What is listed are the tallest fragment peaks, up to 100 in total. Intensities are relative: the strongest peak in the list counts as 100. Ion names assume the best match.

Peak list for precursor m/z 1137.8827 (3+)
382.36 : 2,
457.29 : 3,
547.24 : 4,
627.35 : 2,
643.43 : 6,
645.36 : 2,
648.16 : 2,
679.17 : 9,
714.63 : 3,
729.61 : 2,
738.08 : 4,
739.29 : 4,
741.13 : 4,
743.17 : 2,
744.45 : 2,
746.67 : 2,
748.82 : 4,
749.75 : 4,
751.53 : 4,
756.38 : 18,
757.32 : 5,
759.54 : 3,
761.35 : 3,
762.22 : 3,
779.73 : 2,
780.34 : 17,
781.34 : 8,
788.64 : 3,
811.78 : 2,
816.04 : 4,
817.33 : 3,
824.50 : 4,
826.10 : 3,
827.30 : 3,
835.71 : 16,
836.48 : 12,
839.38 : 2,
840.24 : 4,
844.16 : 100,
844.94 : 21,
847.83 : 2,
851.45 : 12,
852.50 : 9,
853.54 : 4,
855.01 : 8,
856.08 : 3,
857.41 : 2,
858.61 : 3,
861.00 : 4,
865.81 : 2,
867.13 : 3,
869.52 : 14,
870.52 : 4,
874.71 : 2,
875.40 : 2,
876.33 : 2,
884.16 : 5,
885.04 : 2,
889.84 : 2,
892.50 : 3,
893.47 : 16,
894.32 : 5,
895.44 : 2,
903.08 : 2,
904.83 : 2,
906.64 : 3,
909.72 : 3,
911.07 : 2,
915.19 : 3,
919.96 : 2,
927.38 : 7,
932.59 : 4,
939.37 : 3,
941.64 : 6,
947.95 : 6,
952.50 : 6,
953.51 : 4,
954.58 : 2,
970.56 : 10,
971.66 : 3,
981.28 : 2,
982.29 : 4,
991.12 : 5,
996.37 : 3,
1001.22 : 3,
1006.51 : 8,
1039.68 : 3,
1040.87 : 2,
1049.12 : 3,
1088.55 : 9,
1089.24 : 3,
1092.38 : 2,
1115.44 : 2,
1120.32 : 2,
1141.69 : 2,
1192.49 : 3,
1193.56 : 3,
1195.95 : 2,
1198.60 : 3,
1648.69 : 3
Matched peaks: no assignments
Putative peptide: SKIEVSTEEAPEEENDFFNSFTTVLHKQR, good
PTMs: none | Molecular formula: C149H227N39O53 | Theoretical neutral mass: 3410.6266 Da | Error: -0.1 ppm | Bonds covered: 0 of 28 | From protein: PHD finger protein 3 (PHF3, Q92576) | Taxon: Homo sapiens | Order not shown by the fragments: S1-R29

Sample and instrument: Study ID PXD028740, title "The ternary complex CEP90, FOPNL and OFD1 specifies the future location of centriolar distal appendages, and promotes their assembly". The sample originates from Homo sapiens. Sample details: strain: HEK293 Flp-In T-REx; material: centrosome-nucleus complexes; extract: streptavidin pull-down (BioID). The protease used was trypsin. Spectra were acquired by CID fragmentation; the instrument was Orbitrap Fusion. Low-resolution MS/MS; allow 0.5 m/z on fragment masses.